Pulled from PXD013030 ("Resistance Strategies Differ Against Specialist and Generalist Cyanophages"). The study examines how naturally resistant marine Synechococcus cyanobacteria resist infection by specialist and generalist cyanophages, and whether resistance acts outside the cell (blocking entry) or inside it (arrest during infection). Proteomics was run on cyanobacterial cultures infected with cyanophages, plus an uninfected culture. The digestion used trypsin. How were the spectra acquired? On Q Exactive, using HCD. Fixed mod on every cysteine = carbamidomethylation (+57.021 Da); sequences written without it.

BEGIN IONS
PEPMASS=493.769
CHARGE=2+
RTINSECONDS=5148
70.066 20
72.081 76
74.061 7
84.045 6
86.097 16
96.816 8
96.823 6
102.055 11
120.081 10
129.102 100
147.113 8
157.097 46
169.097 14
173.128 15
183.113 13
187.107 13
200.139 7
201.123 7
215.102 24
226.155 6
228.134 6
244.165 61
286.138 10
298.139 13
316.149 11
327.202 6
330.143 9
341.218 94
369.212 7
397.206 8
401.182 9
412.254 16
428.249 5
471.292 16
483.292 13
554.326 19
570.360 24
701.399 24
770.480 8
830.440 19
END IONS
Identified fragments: 129.102 a2, 341.218 y3, 72.081 V immonium, 244.165 y2, 157.097 b2, 701.399 y7, 70.066 P immonium, 554.326 y6, 830.440 y8, 412.254 y4, 169.097 internal-AP, 483.292 y5, 102.055 E immonium, 286.138 b3, 120.081 F immonium, 147.113 y1, 84.045 E-H2O immonium, 226.155 y2-H2O
Putative peptide: GVEFAAAPPK 99%
PTMs: none; Elemental formula: C46H71N11O13; Theoretical neutral mass: 985.5233 Da; Intensity explained: 70%; Bonds covered: 8 of 9; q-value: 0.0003; Measured neutral mass: 985.523 Da
Likely interfering peptide: VDTVVGAVPK/2 at m/z 492.79, with 215.102 b2, 316.149 b3, 471.292 y5, 570.360 y6, 770.480 y8